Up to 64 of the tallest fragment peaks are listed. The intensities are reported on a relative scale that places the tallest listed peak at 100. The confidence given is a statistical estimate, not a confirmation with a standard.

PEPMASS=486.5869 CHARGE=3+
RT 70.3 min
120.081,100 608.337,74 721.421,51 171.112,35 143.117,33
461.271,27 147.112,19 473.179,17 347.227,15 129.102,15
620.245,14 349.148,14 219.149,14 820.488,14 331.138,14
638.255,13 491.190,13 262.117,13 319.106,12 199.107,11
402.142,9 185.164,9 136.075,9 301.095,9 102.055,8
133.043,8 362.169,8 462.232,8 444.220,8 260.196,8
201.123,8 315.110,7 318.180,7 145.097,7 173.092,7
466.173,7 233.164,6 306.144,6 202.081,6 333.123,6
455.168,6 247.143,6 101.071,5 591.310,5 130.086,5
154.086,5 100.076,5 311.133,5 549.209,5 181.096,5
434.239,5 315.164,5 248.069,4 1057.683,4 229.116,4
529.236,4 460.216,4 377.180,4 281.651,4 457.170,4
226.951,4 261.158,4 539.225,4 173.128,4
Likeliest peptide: ATC(+57.02)SAFVIFNSLK (prob. 0.99)
PTMs: carbamidomethylation on C3 | Molecular formula: C66H104N16O19S | Intensity explained: 74% | Bonds covered: 10 of 12 | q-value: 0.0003 | Source protein: CSC1-like protein ERD4 (LOC116293718, A0A6P8HWT3) | Neutral mass: 1456.739 Da | Order taken from the database: A1-T2, S4-A5
Ion assignments: 120.081 (F immonium), 129.102 (y1-H2O), 130.086 (y1-NH3), 133.043 (C(cam) immonium), 145.097 (a2), 147.112 (y1), 173.092 (b2), 173.128 (SL-CO internal), 201.123 (SL internal), 202.081 (NS internal), 219.149 (FV-CO internal), 233.164 (IF-CO internal), 247.143 (FV internal), 248.069 (C(+57.02)S internal), 260.196 (y2), 261.158 (IF internal), 262.117 (FN internal), 301.095 (C(+57.02)SA-H2O internal), 306.144 (SAF internal), 315.110 (b3-H2O), 315.164 (NSL internal), 318.180 (AFV internal), 319.106 (C(+57.02)SA internal), 331.138 (FNS-H2O internal), 333.123 (b3), 347.227 (y3), 349.148 (FNS internal), 402.142 (b4-H2O), 461.271 (y4), 462.232 (IFNS internal), 466.173 (C(+57.02)SAF internal), 473.179 (b5-H2O), 491.190 (b5), 591.310 (y5-NH3), 608.337 (y5), 620.245 (b6-H2O), 638.255 (b6), 721.421 (y6), 820.488 (y7)

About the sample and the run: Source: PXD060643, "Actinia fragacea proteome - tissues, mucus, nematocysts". The sample was taken from Actinia fragacea. The sample: material: nematocysts; extract: SDT buffer protein extract, trypsin digest. Peptides were produced with trypsin as the protease. Which instrument? Q Exactive HF.